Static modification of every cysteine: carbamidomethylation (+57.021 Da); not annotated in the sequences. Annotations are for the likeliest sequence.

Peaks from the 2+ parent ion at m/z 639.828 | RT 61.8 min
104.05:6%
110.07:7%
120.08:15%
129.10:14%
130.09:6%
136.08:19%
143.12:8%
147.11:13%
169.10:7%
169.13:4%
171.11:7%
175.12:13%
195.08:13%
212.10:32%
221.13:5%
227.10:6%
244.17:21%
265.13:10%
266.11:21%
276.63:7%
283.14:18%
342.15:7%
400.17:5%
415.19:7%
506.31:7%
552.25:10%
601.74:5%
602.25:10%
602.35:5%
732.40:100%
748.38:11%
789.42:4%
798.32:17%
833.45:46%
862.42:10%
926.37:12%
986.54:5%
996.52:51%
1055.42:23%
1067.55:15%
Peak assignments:
m/z 175.12: y1 +R
m/z 506.31: y4 +IFA
m/z 732.40: y6 +PE
m/z 833.45: y7 +T
m/z 996.52: y8 +Y
m/z 1067.55: y9 +A
m/z 212.10: b2 +NP
m/z 283.14: b3 +A
m/z 195.08: b2-NH3
m/z 265.13: b3-H2O
m/z 266.11: b3-NH3
m/z 169.10: internal PA
m/z 227.10: internal PE
m/z 120.08: immonium F
m/z 136.08: immonium Y
ID: NPAYTPEIFAR
Match confidence: near certain
Mods: none; Explained intensity: 62%; Bond coverage: 6 of 10; Taxon: Drosophila melanogaster; Specificity: one end was not made by the enzyme

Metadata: The material is from Drosophila melanogaster. Sample conditions: strain: w1118; material: sperm from seminal vesicles; time: 7 days old; medium: cornmeal medium. Digestion enzyme: trypsin. MS instrument: Q Exactive.